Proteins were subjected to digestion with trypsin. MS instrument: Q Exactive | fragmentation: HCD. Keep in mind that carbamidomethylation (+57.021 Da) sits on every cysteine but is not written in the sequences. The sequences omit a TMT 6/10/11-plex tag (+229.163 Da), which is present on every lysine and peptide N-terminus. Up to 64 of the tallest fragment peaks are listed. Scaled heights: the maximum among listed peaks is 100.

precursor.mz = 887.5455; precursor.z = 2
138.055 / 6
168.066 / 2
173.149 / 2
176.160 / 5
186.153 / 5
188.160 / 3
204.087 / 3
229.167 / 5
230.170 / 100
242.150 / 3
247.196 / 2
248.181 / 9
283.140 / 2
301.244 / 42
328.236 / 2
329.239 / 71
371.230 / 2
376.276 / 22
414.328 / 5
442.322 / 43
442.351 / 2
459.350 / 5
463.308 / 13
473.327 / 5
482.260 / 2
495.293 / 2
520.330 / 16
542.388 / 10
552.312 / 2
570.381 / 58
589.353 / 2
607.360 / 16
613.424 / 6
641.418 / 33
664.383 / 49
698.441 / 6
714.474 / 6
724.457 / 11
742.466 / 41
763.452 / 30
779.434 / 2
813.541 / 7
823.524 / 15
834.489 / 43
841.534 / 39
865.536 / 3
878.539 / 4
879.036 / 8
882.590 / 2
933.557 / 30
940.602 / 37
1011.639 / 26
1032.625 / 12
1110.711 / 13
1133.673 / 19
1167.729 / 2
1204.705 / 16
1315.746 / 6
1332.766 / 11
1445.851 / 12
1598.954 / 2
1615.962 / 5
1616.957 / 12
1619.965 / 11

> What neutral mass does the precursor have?
The calculation (m/z − 1.00728) × 2 returns 1773.076 Da.

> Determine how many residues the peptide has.
14 residues long.

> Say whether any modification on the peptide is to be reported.
Nope.

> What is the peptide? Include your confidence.
1) VLQATVVAVGSGSK: 0.99

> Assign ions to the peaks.
whole tag	230.17
internal-LQ	242.15
a1	301.24
b1	329.24
internal-ATVV	371.23
y1	376.28
a2	414.33
b2	442.32
y2	463.31
y3	520.33
a3	542.39
b3	570.38
y4-18	589.35
y4	607.36
a4	613.42
b4	641.42
y5	664.38
a5	714.47
b5-18	724.46
b5	742.47
y6	763.45
a6	813.54
b6-18	823.52
y7	834.49
b6	841.53
prec-18(2+)	878.54
prec-17(2+)	879.04
y8	933.56
b7	940.60
b8	1011.64
y9	1032.63
b9	1110.71
y10	1133.67
b10	1167.73
y11	1204.71
y12-17	1315.75
y12	1332.77
y13	1445.85

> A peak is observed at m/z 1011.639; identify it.
Assignment for m/z 1011.639: b8, i.e. the first 8 residues (VLQATVVA), charge 1+.

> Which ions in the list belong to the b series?
b1, b2, b3, b4, b5, b6, b7, b8, b9 and b10.

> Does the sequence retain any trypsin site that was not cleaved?
No.

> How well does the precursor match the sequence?
Compared with the calculated m/z (887.5456), the error amounts to -0.1 ppm.